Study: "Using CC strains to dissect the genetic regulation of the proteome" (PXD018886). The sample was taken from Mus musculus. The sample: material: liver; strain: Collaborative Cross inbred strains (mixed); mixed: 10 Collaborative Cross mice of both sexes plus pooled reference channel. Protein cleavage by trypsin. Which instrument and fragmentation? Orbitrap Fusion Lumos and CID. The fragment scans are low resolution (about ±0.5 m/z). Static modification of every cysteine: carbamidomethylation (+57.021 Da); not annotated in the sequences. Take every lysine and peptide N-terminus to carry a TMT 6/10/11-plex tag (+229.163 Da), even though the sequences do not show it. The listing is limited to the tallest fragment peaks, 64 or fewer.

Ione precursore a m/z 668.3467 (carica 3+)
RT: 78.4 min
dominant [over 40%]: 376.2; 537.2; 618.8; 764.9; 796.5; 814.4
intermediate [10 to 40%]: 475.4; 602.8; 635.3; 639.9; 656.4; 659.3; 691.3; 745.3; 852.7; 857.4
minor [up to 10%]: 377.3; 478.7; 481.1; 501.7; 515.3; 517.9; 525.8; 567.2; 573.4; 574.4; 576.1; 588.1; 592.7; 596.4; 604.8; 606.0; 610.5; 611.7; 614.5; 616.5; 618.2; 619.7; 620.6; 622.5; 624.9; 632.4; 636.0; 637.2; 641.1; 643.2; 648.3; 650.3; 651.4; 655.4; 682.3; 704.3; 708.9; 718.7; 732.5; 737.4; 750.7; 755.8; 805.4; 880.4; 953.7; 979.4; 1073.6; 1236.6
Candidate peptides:
* ADVVMSM(+15.99)ATDDFVK, probability 75%
* ADVVM(+15.99)SMATDDFVK, probability 20%
Neutral mass: 2002.018 Da
Annotated peaks for the first candidate:
376.2: y1
377.3: y1+i
475.4: y2
515.3: b3
525.8: b8²⁺
576.1: b9²⁺
596.4: b4-H2O
614.5: b4
622.5: y3
691.3: b11²⁺
737.4: y4
745.3: y11²⁺ or b5
755.8: b12-H2O²⁺
764.9: b12²⁺
814.4: b13²⁺
953.7: y6
979.4: b7